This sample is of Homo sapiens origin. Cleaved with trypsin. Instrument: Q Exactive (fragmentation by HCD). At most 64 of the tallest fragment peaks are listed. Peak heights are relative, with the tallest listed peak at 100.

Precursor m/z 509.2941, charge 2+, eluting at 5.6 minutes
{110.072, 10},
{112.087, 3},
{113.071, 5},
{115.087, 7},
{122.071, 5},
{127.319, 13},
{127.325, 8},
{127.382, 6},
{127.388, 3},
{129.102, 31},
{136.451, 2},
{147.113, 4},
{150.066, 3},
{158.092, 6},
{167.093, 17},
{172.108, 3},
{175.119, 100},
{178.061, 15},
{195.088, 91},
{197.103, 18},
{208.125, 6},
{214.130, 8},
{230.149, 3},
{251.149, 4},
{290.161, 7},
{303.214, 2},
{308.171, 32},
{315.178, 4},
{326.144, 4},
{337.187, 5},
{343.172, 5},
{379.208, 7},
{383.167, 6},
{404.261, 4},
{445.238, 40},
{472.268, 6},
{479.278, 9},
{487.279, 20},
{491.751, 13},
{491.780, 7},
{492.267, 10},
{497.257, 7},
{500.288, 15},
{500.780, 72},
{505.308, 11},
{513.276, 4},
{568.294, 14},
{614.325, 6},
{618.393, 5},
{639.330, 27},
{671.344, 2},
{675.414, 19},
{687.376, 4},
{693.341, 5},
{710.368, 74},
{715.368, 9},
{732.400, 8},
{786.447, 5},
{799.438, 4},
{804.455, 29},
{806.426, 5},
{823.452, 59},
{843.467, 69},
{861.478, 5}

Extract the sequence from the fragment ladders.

Precursor m/z 509.2941, charge 2+, neutral mass 1016.574 Da.

Start at 19.018 (water plus a proton) and follow the y series from the C-terminus:
y1 175.119: +156.101 = R
y2 303.214: +128.095 = K
y3 404.261: +101.047 = T
y4 505.308: +101.047 = T
y5 618.393: +113.085 = L/I
y6 675.414: +57.021 = G
y7 804.455: +129.041 = E
Beyond the last y ion, up to the whole peptide (MH+): 213.13 = a gap that may be G + R, or N + V (this step gives no order)

The b ladder begins at 1.007 (a proton) and is read from the N-terminus:
b2 214.130: +213.123 = a gap that may be G + R, or N + V (this step gives no order)
b3 343.172: +129.042 = E
b5 513.276: +170.104 = a gap that may be A + V, or G + L/I (this step gives no order)
b6 614.325: +101.049 = T
b7 715.368: +101.043 = T
b8 843.467: +128.099 = K
Difference between MH+ less water and the last b ion: 156.10 = R

Sequence with mass gaps: [gap 213.123]EGLTTKR. L = Leu or Ile.

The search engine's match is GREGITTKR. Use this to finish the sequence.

213.123 = GR (calculated 213.123)
The peptide's calculated mass is 1016.573 Da.

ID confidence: secure
Annotated peaks:
112.09 immonium R-NH3
158.09 y1-NH3
175.12 y1
197.10 b2-NH3
214.13 b2
230.15 int(TK)
303.21 y2
315.18 a3
326.14 b3-NH3
343.17 b3
383.17 b4-NH3
404.26 y3
472.27 y8-NH3++
500.29 precursor-H2O++
500.78 precursor-NH3++
505.31 y4
513.28 b5
614.33 b6
618.39 y5
675.41 y6
687.38 a7
715.37 b7
786.45 y7-H2O
804.46 y7
843.47 b8